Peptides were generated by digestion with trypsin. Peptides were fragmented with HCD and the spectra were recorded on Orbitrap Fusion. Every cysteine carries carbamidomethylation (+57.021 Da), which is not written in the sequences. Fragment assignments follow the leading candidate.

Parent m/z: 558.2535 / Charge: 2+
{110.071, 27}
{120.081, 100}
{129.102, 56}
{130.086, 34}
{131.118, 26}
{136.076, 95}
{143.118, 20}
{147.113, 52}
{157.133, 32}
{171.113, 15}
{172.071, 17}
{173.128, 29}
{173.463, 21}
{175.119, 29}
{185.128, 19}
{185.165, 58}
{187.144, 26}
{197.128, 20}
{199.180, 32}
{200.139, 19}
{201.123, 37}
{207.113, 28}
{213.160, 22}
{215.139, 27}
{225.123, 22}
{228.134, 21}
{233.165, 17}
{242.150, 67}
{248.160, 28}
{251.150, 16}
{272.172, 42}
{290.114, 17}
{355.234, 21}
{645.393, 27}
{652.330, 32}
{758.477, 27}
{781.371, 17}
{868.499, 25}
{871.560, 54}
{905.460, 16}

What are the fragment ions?
y1	147.113
y2	248.160
y6	652.330
y7	781.371
b2	172.071
y1-H2O	129.102
y1-NH3	130.086
F immonium	120.081
Y immonium	136.076

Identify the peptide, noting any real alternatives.
GNYEAFADTK [secure]

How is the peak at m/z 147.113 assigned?
At m/z 147.113 the ion is y1, which denotes the last residue (K), charge 1+.